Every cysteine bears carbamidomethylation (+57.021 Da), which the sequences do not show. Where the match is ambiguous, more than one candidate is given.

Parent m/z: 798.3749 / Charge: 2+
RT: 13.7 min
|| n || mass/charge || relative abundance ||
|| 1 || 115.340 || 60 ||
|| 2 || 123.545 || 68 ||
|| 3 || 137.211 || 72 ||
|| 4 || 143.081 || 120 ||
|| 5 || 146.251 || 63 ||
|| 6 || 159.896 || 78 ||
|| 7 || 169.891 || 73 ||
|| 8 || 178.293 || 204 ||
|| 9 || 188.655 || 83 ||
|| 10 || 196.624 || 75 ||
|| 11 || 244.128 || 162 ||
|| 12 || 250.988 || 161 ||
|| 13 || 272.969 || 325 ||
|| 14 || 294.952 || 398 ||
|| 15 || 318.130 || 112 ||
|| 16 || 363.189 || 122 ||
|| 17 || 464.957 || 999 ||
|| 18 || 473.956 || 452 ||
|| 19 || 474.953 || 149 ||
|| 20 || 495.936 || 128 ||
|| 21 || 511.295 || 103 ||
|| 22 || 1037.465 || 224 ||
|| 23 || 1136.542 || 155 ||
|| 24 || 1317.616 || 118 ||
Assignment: AATTDVSEGNTSVSEK - good, 90%
Formula: C63H106N18O30
Theoretical neutral mass: 1594.7322 Da
Error: +1.9 ppm
Cleavages seen: 5 of 15
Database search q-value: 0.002
Stretches of unproven order: T4-D5, S7-V13, S14-K16
Identified fragments: 143.08 b2 | 244.13 b3 | 363.19 y3 | 1037.47 y10 | 1136.54 y11

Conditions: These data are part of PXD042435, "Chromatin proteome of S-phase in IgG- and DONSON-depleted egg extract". The biological material was derived from Xenopus laevis. The sample: material: egg extract replicating chromatin; fraction: band 02. Proteolysis: trypsin. The instrument used was Orbitrap Fusion Lumos.